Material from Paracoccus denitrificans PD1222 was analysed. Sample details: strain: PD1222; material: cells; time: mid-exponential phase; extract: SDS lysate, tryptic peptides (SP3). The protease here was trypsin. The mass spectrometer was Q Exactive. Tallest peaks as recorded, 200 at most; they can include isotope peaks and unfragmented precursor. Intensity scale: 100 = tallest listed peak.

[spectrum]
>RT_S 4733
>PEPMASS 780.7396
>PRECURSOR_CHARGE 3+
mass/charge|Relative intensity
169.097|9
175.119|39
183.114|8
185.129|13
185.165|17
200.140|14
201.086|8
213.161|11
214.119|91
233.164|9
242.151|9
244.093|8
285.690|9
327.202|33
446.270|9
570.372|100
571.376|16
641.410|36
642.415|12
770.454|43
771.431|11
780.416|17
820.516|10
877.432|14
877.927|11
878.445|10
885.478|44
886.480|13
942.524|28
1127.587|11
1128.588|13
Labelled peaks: 570.37 y5 | 214.12 b2 | 885.48 y8 | 770.45 y7 | 175.12 y1 | 641.41 y6 | 327.20 b3 | 571.38 y5 M+1 | 877.43 y15(2+) | 200.14 y3-17(2+) | 886.48 y8 M+1 | 1128.59 y10 M+1 | 642.42 y6 M+1 | 1127.59 y10 | 877.93 y15(2+) M+1 | 169.10 int AP | 285.69 y5(2+) | 244.09 int EN | 201.09 int EA
Candidate: VNLFIHVNFENQDEAPGLKR
Confidence: probable
Modifications: none | Theoretical neutral mass: 2339.2022 Da | Mass error: -2.2 ppm | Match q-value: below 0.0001 | Protein's organism: Paracoccus denitrificans | Measured neutral mass: 2339.197 Da | Residues whose order the peaks leave open: V1-N2, F4-I5, H6-E10, N11-Q12, P16-K19